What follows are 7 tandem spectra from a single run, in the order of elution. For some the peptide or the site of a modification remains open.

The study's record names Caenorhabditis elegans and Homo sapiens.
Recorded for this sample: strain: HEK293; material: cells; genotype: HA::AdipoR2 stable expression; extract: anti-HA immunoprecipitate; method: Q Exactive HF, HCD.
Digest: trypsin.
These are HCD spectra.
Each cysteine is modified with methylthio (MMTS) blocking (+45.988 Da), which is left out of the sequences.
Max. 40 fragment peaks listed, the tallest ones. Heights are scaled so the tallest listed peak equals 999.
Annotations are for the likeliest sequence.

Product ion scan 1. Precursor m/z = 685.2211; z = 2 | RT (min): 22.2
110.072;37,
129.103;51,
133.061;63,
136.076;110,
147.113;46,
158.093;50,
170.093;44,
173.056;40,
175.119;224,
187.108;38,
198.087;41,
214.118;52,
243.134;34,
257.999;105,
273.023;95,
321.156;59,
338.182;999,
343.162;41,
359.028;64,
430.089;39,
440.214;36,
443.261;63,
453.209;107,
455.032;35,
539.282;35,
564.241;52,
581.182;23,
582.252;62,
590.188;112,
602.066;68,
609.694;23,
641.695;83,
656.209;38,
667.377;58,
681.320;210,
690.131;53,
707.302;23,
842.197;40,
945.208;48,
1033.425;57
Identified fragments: y1 = 175.119; y2 = 338.182; y3 = 453.209; y4 = 582.252; y5 = 681.320; y1-NH3 = 158.093; y2-NH3 = 321.156; y4-H2O = 564.241; immonium Y = 136.076
Call: NMQDM(ox)VEDYR with an iron(III) ion in place of three protons (+52.911 Da); the site is not settled, moderate or NM(ox)QDMVEDYR + an iron(III) ion in place of three protons (+52.911 Da) (site open), very weak
Species: Homo sapiens

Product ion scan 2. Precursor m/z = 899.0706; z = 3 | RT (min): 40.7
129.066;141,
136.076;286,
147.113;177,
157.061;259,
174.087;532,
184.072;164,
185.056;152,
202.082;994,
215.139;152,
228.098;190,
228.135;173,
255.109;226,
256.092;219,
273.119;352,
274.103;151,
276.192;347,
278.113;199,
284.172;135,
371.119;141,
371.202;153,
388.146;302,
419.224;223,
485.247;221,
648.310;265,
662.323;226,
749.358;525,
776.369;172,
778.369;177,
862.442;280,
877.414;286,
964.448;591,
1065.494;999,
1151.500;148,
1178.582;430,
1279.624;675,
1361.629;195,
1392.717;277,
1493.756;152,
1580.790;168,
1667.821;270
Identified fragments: y1 = 147.113; y2 = 284.172; y3 = 371.202; y4 = 485.247; y5 = 648.310; y6 = 776.369; y7 = 877.414; y8 = 964.448; y9 = 1065.494; y10 = 1178.582; y11 = 1279.624; y12 = 1392.717; y13 = 1493.756; y14 = 1580.790; y15 = 1667.821; b2 = 202.082; b3 = 273.119; b4 = 388.146; b2-H2O = 184.072; b2-NH3 = 185.056; b3-H2O = 255.109; b3-NH3 = 256.092; b4-NH3 = 371.119; a2 = 174.087; TL internal = 215.139; NL internal = 228.135; SAD internal = 274.103; YN internal = 278.113; immonium Y = 136.076
Call: NSADCTYNLSSTLTLTSTQYNSHK, very strong
Molecular formula: C111H175N31O43S2
Backbone bonds with an ion: 18 of 23
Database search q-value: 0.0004
Cleavage: one end was not made by the enzyme

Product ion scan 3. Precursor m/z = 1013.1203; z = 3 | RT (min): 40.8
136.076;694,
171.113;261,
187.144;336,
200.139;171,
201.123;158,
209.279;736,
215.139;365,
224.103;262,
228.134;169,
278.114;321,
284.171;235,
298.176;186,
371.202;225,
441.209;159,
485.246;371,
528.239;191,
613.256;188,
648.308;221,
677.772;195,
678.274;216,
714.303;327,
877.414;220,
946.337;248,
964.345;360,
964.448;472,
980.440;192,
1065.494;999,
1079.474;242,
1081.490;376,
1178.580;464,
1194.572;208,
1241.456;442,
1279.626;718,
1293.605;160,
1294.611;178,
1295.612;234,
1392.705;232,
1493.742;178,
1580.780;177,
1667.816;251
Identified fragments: no assignments
Call: unknown

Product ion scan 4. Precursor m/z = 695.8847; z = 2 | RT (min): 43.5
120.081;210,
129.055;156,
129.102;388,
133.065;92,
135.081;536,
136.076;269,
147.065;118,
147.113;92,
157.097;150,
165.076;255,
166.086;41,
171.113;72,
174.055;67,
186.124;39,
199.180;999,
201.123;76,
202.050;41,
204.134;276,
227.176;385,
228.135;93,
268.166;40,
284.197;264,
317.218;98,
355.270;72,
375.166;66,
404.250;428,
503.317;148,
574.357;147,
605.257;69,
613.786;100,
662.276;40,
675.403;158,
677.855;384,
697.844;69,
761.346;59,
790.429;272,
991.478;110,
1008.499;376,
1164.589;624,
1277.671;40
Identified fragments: y1 = 147.113; y2 = 204.134; y3 = 317.218; y4 = 404.250; y5 = 503.317; y6 = 574.357; y7 = 675.403; y8 = 790.429; y9 = 1008.499; y11 = 1164.589; y12 = 1277.671; b2 = 227.176; b3 = 284.197; y1-H2O = 129.102; y2-H2O = 186.124; y9-NH3 = 991.478; a2 = 199.180; GV internal = 157.097; LG internal = 171.113; SL internal = 201.123; GVW(diox) internal = 375.166
Call: ILGVW(diox)DTAVSLGK, strong
Molecular formula: C63H103N15O20
Backbone bonds with an ion: 12 of 12
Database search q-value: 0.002
Species: Homo sapiens

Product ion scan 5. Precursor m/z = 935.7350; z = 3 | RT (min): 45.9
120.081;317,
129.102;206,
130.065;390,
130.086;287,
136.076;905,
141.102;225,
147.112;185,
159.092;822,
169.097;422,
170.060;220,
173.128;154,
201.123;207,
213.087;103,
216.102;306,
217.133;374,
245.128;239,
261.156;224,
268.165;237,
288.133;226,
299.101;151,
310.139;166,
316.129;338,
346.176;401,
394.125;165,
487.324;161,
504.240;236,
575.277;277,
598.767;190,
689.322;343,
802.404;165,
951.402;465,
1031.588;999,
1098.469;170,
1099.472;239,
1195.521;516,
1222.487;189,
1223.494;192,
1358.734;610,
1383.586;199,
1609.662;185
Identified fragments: y1 = 147.112; y2 = 261.156; y4 = 504.240; y5 = 575.277; y6 = 689.322; y7 = 802.404; y8 = 951.402; y9 = 1098.469; y10 = 1195.521; b2 = 316.129; b9 = 1222.487; y1-H2O = 129.102; y1-NH3 = 130.086; a2 = 288.133; AP-CO internal = 141.102; AP internal = 169.097; TV-CO internal = 173.128; TV internal = 201.123; PF-CO internal = 217.133; PF internal = 245.128; PFC internal = 394.125; immonium F = 120.081; immonium Y = 136.076; immonium W = 159.092; y9 iso1 = 1099.472; b9 iso1 = 1223.494
Call: WETYFDHENTVDAPFCLNANENK picked at isotope +2, very strong
Molecular formula: C123H171N31O41S2
Backbone bonds with an ion: 11 of 22
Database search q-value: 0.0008
Species: Homo sapiens

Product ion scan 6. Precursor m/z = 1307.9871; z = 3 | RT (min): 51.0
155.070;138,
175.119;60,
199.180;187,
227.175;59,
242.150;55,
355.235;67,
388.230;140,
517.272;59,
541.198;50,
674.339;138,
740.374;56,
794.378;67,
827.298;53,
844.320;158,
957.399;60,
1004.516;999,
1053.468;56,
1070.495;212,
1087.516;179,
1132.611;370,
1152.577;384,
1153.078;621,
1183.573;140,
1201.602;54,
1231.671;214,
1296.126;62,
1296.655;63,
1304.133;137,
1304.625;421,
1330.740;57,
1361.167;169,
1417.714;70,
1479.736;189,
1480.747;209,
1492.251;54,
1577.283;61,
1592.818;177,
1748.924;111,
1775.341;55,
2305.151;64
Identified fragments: y1 = 175.119; y3 = 388.230; y4 = 517.272; y6 = 794.378; y8 = 1004.516; y9 = 1132.611; y10 = 1231.671; y11 = 1330.740; y12 = 1479.736; y12^2 = 740.374; y13 = 1592.818; y15 = 1748.924; y20 = 2305.151; y20^2 = 1153.078; y23^2 = 1304.625; y24^2 = 1361.167; y25^2 = 1417.714; b2 = 227.175; b3 = 355.235; b10 = 1087.516; y32-NH3^2 = 1775.341; b10-NH3 = 1070.495; b11-NH3 = 1183.573; b12-NH3 = 1296.655; a2 = 199.180; LQ internal = 242.150; y12 iso1 = 1480.747
Call: ILQGNENGNFIISTDPNTN(deam)EGVLCVVKPLNYEVNR picked at isotope +1, very weak or ILQGNENGNFIISTDPN(deam)TNEGVLCVVKPLNYEVNR picked at isotope +1, very weak or ILQGNENGNFIISTDPNTNEGVLCVVKPLNYEVNR picked at isotope +2, very weak
Species: Homo sapiens

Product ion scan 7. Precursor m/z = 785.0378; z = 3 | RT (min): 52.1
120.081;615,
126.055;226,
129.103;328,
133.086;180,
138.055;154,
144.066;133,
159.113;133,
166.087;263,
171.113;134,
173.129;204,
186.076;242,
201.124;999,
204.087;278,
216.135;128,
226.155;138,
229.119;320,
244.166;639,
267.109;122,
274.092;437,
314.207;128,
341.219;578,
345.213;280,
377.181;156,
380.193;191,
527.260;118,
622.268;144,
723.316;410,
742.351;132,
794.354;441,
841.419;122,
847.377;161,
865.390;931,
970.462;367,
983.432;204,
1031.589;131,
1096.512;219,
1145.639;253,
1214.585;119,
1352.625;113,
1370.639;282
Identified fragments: y2 = 244.166; y3 = 345.213; y5 = 622.268; y6 = 723.316; y7 = 794.354; y8 = 865.390; b2 = 229.119; b7 = 841.419; b8 = 970.462; b10 = 1214.585; y1-H2O = 129.103; y2-H2O = 226.155; y8-H2O = 847.377; b12-H2O = 1370.639; a2 = 201.124; VA internal = 171.113; HE internal = 267.109; LHE internal = 380.193; FLHE internal = 527.260; immonium F = 120.081
Call: DLNTFLHEPFSSVAATCQTPK picked at isotope +1, very strong
Molecular formula: C103H158N26O33S2
Backbone bonds with an ion: 10 of 20
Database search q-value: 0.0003
Species: Homo sapiens